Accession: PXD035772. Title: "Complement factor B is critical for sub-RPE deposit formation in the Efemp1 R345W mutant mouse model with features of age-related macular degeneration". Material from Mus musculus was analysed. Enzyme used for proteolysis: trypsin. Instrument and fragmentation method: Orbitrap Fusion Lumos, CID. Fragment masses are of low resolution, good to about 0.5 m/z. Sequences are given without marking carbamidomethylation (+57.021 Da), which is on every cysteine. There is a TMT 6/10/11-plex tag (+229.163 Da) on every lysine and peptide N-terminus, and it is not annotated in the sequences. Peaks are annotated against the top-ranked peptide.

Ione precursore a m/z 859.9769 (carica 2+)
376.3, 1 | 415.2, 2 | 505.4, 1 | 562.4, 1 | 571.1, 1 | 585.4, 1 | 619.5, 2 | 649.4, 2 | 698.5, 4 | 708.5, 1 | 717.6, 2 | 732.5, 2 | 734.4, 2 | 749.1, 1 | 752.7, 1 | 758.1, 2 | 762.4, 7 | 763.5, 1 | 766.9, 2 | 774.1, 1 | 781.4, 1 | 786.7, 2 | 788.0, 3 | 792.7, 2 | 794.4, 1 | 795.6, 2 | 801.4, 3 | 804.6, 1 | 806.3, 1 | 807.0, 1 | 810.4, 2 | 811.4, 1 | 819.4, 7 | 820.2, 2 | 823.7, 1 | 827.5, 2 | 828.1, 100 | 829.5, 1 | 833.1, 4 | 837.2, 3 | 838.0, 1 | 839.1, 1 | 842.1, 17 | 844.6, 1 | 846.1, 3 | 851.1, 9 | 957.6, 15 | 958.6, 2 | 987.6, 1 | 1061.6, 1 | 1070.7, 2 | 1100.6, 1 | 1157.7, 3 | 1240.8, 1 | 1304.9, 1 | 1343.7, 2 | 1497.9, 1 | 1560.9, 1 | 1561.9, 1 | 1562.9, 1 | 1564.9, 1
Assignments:
957.6  y6
851.1  prec-H2O^2
762.4  b5
1157.7  y8
734.4  a5
619.5  y3
958.6  y6 13C
763.5  b5 13C
Sequence: NAM(+15.99)SLPQLNEK
Probability: 0.99
Elemental formula: C68[13C]8H129N17[15N]2O23S
Monoisotopic mass: 1717.9439 Da
Cleavages seen: 3 of 10
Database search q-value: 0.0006
Taxon: Mus musculus
Residues the ladder does not order: N1-M3, S4-L5, P6-L8, N9-K11